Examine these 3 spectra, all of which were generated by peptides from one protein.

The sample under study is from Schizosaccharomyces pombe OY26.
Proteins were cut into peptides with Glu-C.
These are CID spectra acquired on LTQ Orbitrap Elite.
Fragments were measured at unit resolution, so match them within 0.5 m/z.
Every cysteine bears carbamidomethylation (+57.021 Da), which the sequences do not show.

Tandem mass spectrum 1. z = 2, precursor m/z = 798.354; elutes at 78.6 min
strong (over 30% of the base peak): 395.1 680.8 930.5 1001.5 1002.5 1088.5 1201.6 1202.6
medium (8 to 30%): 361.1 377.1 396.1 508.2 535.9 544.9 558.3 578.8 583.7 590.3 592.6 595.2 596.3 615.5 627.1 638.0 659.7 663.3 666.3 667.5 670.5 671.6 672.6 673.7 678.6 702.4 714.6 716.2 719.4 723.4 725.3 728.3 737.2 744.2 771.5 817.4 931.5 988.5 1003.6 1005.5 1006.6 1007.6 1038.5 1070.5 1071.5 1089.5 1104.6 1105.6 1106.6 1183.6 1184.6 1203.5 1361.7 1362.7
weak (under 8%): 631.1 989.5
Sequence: THGYVGSDLASLCSE
Confidence: firm
Peaks accounted for: 377.1 y3-H2O, 395.1 y3, 396.1 y3 iso1, 508.2 y4, 544.9 b11^2, 558.3 b5, 595.2 y5, 596.3 y5 iso1, 666.3 y6, 702.4 b7, 817.4 b8, 930.5 b9, 931.5 b9 iso1, 1001.5 b10, 1002.5 b10 iso1, 1038.5 y10, 1070.5 b11-H2O, 1071.5 b11-H2O iso1, 1088.5 b11, 1089.5 b11 iso1, 1183.6 b12-H2O, 1184.6 b12-H2O iso1, 1201.6 b12, 1202.6 b12 iso1, 1361.7 b13, 1362.7 b13 iso1

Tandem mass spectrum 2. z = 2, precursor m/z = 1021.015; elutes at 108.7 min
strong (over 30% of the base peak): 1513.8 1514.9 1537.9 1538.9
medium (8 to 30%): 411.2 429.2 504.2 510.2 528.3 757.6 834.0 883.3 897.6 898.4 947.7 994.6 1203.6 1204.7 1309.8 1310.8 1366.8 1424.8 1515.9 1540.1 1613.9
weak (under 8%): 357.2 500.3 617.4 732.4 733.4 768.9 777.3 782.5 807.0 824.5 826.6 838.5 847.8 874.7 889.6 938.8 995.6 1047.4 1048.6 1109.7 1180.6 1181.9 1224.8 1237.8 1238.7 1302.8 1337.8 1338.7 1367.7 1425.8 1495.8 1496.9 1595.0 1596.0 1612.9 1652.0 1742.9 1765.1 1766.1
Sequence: TVVEVPNVRWEDIGGLEE
Confidence: firm
Peaks accounted for: 411.2 b4-H2O, 429.2 b4, 500.3 a5, 504.2 y5, 510.2 b5-H2O, 528.3 b5, 617.4 y6, 732.4 y7, 757.6 y13^2, 807.0 y14^2, 838.5 b8, 883.3 b16^2, 947.7 b17^2, 994.6 b9, 995.6 b9 iso1, 1047.4 y9, 1180.6 b10, 1203.6 y10, 1204.7 y10 iso1, 1302.8 y11, 1309.8 b11, 1310.8 b11 iso1, 1424.8 b12, 1425.8 b12 iso1, 1495.8 y13-H2O, 1496.9 y13-NH3, 1513.8 y13, 1514.9 y13 iso1, 1537.9 b13, 1538.9 b13 iso1, 1612.9 y14, 1613.9 y14 iso1, 1652.0 b15, 1765.1 b16

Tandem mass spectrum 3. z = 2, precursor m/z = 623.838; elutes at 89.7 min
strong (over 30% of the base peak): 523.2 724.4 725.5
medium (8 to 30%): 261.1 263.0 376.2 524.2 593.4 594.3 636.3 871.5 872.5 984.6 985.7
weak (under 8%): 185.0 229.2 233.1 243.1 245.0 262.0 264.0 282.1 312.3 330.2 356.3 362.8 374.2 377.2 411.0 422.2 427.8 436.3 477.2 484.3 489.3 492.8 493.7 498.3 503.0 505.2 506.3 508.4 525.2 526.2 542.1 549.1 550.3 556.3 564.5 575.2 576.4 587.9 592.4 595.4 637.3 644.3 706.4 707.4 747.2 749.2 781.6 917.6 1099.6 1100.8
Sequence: KNSPAIIFIDE
Confidence: firm
Peaks accounted for: 243.1 b2, 245.0 y2-H2O, 263.0 y2, 312.3 b3-H2O, 330.2 b3, 376.2 y3, 377.2 y3 iso1, 498.3 b5, 505.2 y4-H2O, 523.2 y4, 524.2 y4 iso1, 593.4 b6-H2O, 594.3 b6-NH3, 595.4 b6-NH3 iso1, 636.3 y5, 637.3 y5 iso1, 706.4 b7-H2O, 707.4 b7-NH3, 724.4 b7, 725.5 b7 iso1, 871.5 b8, 872.5 b8 iso1, 917.6 y8, 984.6 b9, 985.7 b9 iso1, 1099.6 b10, 1100.8 b10 iso1

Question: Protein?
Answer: Cell division cycle protein 48 (cdc48, Q9P3A7).

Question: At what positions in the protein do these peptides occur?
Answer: KNSPAIIFIDE (315-325), THGYVGSDLASLCSE (423-437), TVVEVPNVRWEDIGGLEE (487-504).

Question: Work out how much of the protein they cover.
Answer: The peptides cover 44 of the 815 residues, i.e. 5%.